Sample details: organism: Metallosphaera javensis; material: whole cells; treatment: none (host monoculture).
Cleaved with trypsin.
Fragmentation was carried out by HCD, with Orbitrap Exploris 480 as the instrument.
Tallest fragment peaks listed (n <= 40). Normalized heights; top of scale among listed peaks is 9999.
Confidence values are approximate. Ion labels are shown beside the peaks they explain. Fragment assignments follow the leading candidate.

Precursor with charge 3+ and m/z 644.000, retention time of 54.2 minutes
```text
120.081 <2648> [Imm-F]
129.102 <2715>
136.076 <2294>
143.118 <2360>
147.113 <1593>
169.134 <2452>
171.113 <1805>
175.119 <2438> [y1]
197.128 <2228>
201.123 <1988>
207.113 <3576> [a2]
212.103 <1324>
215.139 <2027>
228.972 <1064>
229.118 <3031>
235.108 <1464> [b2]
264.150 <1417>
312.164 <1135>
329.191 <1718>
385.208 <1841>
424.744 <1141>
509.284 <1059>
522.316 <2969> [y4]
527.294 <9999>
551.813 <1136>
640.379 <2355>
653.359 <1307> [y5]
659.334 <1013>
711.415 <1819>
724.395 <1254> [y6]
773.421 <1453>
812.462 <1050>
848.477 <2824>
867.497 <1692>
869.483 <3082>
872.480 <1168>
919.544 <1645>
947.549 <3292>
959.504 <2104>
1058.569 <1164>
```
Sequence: SFSTILTSGPNTAMPHLR - 85%; alternatively something unlisted - 15%
Chemical formula: C84H136N24O26S; Calculated mass: 1928.9778 Da; Observed mass: 1928.978 Da